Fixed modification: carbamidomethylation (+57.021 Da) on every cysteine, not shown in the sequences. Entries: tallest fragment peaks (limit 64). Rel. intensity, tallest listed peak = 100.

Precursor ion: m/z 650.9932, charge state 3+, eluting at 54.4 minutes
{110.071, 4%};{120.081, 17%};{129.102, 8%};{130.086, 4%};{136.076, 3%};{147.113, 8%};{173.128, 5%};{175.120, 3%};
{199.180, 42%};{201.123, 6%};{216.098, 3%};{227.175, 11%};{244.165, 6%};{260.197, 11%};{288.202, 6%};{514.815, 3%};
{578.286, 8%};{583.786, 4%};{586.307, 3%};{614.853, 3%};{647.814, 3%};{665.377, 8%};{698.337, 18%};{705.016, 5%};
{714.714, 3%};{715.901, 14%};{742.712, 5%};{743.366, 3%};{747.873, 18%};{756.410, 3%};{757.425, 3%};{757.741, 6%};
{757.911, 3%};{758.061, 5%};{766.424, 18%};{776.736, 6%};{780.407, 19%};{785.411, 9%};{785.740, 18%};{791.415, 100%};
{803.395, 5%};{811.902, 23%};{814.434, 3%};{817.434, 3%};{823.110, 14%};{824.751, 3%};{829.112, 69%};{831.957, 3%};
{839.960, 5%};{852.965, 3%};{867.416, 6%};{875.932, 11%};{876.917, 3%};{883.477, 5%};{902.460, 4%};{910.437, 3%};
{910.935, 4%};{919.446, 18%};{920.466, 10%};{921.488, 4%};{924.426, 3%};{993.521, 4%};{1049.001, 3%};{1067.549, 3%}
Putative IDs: {"LSQQVTQFGREMEELR": "99%"}
Mods: none | Calculated monoisotopic mass: 1949.9629 Da | Share of listed intensity explained: 25% | Bonds covered: 9 of 15 | Source protein: Nesprin-1 (Syne1, Q6ZWR6) | Residues: 5600-5615 | Protein's organism: Mus musculus
Identified fragments: [(175.120, "y1"), (288.202, "y2"), (583.786, "y9++"), (647.814, "y10++"), (698.337, "y11++"), (747.873, "y12++"), (811.902, "y13++"), (875.932, "y14++"), (919.446, "y15++"), (201.123, "b2"), (785.411, "b7"), (803.395, "y13-NH3++"), (867.416, "y14-NH3++"), (910.437, "y15-H2O++"), (910.935, "y15-NH3++"), (173.128, "a2"), (757.425, "a7"), (120.081, "imm(F)")]

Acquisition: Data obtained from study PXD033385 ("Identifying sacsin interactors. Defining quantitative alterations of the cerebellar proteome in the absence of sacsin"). Species listed for the study: Homo sapiens and Mus musculus. Sample details: strain: C57BL/6; material: cerebellum; genotype: Sacs knockout; extract: whole tissue lysate (8 M urea); method: Orbitrap Exploris 480. Cleaved with trypsin. Tandem mass spectra were obtained by HCD.